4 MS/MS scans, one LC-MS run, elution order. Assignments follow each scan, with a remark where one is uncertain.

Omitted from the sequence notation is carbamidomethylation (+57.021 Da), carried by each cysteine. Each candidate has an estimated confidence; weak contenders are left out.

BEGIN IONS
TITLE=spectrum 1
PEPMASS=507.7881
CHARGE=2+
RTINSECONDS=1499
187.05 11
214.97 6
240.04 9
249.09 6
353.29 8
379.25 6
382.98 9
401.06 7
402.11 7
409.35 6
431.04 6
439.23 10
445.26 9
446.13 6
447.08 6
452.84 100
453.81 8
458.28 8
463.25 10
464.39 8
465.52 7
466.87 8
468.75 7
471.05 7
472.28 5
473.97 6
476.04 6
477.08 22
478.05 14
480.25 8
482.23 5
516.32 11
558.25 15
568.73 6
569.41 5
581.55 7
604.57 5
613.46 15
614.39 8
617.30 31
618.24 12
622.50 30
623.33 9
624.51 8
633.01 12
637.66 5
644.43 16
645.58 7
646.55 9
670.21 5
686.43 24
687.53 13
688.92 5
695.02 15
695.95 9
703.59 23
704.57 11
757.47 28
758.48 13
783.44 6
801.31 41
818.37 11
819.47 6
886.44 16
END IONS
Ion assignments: y4 = 445.26, y5 = 516.32, y6 = 644.43, y7 = 757.47, y7^2 = 379.25, y8 = 886.44, b2-H2O = 240.04, b3-H2O = 353.29, b4-NH3 = 482.23, y6 13C = 645.58, y7 13C = 758.48
Candidates, best first:
* KELQAAQAR (probable, 90%)

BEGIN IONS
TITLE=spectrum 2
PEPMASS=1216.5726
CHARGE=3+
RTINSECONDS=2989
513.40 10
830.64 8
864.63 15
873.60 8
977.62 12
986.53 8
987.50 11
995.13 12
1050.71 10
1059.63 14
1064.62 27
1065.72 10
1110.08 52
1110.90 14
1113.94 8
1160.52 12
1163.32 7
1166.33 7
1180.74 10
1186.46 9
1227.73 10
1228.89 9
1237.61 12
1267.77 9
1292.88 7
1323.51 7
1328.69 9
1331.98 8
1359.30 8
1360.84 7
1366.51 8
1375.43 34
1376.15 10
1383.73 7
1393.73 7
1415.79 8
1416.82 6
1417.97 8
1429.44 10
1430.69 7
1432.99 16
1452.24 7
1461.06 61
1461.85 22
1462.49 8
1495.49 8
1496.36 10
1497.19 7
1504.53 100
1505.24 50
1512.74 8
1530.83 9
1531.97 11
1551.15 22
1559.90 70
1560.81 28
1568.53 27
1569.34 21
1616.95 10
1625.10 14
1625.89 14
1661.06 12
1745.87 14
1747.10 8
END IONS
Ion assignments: y8 = 864.63, y9 = 977.62, y10 = 1064.62, y11 = 1227.73, y12 = 1328.69, y13 = 1415.79, y16 = 1745.87, y16^2 = 873.60, y18^2 = 995.13, y20^2 = 1110.08, y23^2 = 1267.77, y24^2 = 1331.98, y25^2 = 1375.43, y27^2 = 1461.06, y28^2 = 1504.53, y29^2 = 1568.53, y30^2 = 1625.10, b5 = 513.40, b10 = 986.53, b22^2 = 1160.52, b24^2 = 1292.88, b26-H2O^2 = 1383.73, b20-H2O^2 or y19-H2O^2 = 1050.71, b20^2 or y19^2 = 1059.63, b15-H2O or y14-H2O = 1512.74, y14 or b15 = 1530.83, y10 13C = 1065.72, y11 13C = 1228.89, y13 13C = 1416.82
Candidates, best first:
* VDNALQSGNSQESVTEQDSKDSTYSLS(fo)STLTLSK (outside chance, 20%)
* VDNALQSGNSQESVTEQDSKDSTYSLSS(fo)TLTLSK (outside chance, 20%)
* VDNALQSGNSQESVTEQDSKDSTYSLSSTLTLS(fo)K (outside chance, 20%)
* VDNALQSGNSQESVTEQDSKDSTYSLSST(fo)LTLSK (outside chance, 10%)

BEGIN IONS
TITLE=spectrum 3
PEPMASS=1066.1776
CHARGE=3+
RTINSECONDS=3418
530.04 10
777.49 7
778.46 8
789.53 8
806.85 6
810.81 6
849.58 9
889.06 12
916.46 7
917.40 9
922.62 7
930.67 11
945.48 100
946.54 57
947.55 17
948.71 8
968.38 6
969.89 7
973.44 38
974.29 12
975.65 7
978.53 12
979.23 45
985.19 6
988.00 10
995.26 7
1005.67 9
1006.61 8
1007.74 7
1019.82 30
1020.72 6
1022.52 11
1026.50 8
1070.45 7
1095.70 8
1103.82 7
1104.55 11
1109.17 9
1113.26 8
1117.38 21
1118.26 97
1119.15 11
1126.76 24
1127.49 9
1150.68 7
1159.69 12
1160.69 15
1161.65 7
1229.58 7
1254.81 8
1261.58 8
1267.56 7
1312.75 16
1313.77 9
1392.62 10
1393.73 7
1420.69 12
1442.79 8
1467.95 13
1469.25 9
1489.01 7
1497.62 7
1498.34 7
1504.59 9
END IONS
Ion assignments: y7 = 777.49, y9 = 945.48, y10^2 = 530.04, y11 = 1159.69, y17^2 = 889.06, y21^2 = 1113.26, b13 = 1420.69, b19^2 = 1019.82, b21^2 = 1126.76, y12-H2O = 1254.81, b11-NH3 = 1127.49, b14-NH3 = 1504.59, a12 = 1229.58, a13 = 1392.62, y9 13C = 946.54
Candidates, best first:
* NFPPS(fo)QDASGDLYTTSSQLTLPATQCLAGK (outside chance, 15%)
* NFPPSQDAS(fo)GDLYTTSSQLTLPATQCLAGK (outside chance, 10%)
* (fo)-NFPPSQDASGDLYTTSSQLTLPATQCLAGK (outside chance, 10%)

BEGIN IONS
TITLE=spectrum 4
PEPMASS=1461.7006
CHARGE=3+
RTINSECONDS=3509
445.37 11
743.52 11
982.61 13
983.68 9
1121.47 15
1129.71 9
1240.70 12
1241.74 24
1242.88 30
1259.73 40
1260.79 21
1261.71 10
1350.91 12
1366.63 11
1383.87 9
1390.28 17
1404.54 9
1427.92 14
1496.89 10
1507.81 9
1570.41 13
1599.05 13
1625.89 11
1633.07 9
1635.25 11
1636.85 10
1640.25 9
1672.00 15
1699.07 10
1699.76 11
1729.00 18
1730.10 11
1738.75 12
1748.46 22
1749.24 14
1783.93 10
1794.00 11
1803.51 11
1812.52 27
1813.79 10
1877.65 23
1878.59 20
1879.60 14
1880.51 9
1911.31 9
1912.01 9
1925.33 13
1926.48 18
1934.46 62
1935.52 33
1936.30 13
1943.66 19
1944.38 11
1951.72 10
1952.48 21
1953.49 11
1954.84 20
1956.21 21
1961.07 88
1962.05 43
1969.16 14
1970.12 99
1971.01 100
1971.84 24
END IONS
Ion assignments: y4 = 445.37, b11 = 1259.73, b13^2 = 743.52, b19^2 = 1121.47, b26^2 = 1570.41, b27^2 = 1635.25, b28^2 = 1699.07, b29^2 = 1748.46, b30^2 = 1812.52, b32^2 = 1934.46, b33^2 = 1970.12, b35^3 = 1383.87, b21-H2O^2 = 1240.70, b27-H2O^2 = 1625.89, b30-H2O^2 = 1803.51, b33-H2O^2 = 1961.07, b11 13C = 1260.79
Candidates, best first:
* EKESQDKTLSLPELEQQ(deam)QEQQQEQQQEQVQMLAPLES (outside chance, 15%)
* EKESQDKTLSLPELEQ(deam)QQEQQQEQQQEQVQMLAPLES (outside chance, 15%)
* EKESQDKTLSLPELEQQQ(deam)EQQQEQQQEQVQMLAPLES (outside chance, 15%)
* EKESQ(deam)DKTLSLPELEQQQEQQQEQQQEQVQMLAPLES (outside chance, 5%)

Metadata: The sample was taken from Homo sapiens. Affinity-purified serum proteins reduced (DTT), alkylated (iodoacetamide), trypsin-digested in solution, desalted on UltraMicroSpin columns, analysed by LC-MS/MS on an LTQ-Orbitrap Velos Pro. Sample details: material: serum; extract: affinity purification. The peptides come from proteins digested with trypsin. The instrument in this experiment was LTQ Orbitrap Velos; ions were fragmented by CID. The fragment scans are low resolution (about ±0.5 m/z).